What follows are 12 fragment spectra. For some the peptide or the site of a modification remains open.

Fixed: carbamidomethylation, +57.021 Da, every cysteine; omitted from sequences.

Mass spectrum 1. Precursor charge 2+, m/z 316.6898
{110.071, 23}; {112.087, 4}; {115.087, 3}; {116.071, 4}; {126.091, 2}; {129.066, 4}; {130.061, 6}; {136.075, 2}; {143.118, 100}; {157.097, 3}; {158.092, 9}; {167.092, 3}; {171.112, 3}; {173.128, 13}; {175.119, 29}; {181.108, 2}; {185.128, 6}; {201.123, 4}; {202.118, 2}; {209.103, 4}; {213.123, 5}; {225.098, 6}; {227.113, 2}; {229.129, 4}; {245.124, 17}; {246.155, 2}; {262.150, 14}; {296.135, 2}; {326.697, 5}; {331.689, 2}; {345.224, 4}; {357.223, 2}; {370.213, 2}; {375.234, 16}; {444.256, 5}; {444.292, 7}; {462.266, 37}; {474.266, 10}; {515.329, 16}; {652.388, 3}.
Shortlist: unassigned

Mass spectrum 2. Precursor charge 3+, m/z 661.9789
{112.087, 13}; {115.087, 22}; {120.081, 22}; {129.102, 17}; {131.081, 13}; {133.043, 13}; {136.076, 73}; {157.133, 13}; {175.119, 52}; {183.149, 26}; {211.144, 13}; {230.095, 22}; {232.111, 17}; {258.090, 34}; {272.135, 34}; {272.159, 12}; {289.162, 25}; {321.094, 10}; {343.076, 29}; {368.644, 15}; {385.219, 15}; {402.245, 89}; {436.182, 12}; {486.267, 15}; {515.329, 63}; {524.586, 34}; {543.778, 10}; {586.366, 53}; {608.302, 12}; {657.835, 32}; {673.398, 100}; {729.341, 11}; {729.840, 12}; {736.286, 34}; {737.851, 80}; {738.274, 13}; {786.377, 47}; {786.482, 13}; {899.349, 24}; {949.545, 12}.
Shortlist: no peptide assigned

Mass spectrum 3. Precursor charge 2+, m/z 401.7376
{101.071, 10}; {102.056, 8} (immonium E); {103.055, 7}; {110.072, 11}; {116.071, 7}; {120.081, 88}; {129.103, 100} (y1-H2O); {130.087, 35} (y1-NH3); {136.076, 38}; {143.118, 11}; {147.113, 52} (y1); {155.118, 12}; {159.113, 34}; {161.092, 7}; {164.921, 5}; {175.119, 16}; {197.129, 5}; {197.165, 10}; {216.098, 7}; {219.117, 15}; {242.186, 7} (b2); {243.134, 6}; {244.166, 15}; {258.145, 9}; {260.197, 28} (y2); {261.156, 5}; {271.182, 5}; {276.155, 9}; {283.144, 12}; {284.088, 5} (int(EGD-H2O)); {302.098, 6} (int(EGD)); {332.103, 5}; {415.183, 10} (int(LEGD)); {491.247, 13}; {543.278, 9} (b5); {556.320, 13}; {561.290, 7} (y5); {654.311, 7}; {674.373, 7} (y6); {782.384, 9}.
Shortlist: {"KLEGDLK": "55%"}

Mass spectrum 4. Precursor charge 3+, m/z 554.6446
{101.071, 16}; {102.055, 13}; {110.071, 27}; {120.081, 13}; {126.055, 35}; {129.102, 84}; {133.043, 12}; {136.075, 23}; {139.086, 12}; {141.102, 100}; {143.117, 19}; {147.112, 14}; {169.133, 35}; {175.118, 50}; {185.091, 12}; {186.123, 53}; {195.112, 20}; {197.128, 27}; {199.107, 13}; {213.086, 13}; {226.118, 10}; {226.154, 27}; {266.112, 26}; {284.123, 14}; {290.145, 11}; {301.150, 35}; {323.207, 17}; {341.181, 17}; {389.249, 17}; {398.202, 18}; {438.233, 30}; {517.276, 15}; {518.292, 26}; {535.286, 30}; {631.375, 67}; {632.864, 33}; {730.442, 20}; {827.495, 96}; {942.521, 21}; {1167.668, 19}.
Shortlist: no peptide assigned

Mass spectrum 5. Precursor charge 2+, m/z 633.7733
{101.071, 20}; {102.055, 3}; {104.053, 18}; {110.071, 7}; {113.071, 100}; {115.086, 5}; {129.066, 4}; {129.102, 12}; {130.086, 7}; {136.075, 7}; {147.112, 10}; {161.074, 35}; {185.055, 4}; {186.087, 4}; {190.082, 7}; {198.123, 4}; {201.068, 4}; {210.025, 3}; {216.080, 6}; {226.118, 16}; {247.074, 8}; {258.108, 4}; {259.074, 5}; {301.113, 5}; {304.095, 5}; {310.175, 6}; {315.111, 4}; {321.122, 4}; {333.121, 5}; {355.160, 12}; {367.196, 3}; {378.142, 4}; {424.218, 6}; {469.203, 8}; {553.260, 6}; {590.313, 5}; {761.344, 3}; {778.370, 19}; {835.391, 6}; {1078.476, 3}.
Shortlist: no peptide assigned

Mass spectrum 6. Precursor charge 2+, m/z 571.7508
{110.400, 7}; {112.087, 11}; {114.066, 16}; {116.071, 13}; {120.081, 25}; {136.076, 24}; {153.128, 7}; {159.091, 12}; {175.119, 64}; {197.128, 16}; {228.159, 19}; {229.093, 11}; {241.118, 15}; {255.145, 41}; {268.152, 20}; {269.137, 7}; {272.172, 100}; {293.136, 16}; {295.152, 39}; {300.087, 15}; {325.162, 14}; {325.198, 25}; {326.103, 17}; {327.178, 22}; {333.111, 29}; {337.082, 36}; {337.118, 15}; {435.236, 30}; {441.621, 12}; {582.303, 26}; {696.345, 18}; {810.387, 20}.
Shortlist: no confident match

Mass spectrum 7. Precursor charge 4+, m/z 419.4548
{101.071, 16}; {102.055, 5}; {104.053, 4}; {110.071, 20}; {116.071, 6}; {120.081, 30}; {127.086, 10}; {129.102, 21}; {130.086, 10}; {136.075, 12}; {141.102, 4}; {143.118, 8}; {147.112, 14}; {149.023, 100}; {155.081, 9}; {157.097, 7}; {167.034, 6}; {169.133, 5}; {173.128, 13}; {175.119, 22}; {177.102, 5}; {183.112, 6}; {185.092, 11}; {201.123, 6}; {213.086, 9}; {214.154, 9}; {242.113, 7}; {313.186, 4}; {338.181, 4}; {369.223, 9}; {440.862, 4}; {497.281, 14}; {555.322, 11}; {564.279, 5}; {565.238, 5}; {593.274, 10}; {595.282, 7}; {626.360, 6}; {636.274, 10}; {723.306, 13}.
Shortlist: no reliable match

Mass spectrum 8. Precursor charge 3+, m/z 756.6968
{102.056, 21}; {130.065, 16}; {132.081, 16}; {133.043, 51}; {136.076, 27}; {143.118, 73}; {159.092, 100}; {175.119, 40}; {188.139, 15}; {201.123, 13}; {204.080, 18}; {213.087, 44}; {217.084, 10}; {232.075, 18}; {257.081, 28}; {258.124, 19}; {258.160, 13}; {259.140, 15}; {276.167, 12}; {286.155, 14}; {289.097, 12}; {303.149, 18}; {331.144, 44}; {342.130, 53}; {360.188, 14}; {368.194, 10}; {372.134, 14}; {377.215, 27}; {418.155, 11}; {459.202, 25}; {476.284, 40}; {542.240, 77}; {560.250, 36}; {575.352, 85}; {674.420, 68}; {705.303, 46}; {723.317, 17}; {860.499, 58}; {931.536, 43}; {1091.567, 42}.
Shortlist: unidentified

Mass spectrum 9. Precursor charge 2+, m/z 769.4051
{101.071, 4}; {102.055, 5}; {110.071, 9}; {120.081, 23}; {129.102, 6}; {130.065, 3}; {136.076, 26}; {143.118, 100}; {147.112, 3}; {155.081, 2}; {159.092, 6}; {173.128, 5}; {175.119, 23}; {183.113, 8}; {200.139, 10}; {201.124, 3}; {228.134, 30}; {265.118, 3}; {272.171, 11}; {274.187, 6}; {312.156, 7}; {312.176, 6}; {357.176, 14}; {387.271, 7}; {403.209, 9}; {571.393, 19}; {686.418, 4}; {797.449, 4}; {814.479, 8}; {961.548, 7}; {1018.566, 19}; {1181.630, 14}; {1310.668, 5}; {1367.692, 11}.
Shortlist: no peptide assigned

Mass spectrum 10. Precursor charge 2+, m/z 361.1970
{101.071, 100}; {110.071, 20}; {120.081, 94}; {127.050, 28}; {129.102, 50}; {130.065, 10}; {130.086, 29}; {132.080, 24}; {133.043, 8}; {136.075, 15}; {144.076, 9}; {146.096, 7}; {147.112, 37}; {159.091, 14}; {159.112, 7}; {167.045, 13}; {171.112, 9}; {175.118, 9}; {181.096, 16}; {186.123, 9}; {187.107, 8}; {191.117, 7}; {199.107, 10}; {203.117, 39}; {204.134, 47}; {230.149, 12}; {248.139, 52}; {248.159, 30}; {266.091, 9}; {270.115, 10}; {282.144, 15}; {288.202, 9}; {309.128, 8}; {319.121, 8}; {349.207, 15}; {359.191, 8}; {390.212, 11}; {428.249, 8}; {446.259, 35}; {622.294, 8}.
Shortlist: unknown

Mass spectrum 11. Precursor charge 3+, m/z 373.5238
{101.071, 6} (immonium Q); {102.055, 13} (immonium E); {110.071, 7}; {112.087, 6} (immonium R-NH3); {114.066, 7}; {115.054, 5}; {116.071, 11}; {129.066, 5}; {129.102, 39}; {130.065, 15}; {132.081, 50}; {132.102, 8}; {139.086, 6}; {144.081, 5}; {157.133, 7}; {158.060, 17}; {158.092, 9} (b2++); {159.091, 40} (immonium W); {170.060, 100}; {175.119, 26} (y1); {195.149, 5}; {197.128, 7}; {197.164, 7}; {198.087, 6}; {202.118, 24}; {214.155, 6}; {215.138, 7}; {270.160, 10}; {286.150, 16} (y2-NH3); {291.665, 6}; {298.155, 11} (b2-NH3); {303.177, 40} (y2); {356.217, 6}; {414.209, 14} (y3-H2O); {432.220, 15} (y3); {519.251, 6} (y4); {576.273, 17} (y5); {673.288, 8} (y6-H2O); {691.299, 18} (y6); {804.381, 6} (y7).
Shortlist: {"WKIDGSEQR": "99%"}

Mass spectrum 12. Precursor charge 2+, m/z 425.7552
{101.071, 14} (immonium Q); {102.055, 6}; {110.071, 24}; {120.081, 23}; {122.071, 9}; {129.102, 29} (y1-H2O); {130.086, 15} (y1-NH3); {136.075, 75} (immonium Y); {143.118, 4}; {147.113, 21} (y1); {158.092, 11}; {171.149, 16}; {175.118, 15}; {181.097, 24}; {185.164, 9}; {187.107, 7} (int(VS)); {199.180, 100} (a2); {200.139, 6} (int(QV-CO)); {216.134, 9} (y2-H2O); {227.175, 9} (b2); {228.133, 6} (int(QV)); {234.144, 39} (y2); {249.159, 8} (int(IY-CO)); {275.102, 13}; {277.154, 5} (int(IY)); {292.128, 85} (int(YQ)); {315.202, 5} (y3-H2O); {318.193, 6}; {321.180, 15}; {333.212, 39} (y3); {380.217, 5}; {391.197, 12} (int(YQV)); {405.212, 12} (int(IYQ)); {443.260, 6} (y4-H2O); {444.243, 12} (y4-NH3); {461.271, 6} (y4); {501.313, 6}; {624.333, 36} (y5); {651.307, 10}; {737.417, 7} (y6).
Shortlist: {"LIYQVSK": "95%"}

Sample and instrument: The sample comes from Rattus norvegicus. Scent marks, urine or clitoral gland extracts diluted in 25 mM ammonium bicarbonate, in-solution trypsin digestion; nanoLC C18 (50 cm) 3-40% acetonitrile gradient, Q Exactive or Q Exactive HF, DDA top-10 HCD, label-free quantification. Enzyme: trypsin.